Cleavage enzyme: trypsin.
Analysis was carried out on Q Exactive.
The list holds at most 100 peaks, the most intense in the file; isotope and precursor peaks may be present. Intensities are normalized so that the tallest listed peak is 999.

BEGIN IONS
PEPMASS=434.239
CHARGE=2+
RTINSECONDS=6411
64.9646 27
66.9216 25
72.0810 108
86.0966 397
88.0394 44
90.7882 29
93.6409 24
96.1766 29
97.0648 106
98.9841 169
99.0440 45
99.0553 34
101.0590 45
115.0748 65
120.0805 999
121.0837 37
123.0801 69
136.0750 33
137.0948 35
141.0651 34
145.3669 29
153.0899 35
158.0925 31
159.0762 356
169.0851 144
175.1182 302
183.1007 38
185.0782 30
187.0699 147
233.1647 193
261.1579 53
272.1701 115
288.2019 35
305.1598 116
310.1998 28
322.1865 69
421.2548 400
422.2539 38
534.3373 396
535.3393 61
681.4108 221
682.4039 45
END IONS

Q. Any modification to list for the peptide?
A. None to report.

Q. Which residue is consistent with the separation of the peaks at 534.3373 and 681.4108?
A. The spacing comes out at 147.0735. That corresponds to phenylalanine (F), residue mass 147.0684.

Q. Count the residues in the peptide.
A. 7 residues.

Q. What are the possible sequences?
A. ADFLFVR
ID confidence: 85%
Not ruled out: ADFLVFR (confidence 5%)

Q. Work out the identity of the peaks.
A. 175.1182 y1, 421.2548 y3, 534.3373 y4, 681.4108 y5, 187.0699 b2, 158.0925 y1-NH3, 159.0762 a2, 233.1647 internal FL-CO, 261.1579 internal FL, 72.0810 imm V, 86.0966 imm L/I, 88.0394 imm D, 120.0805 imm F, 121.0837 imm F 13C, 422.2539 y3 13C, 535.3393 y4 13C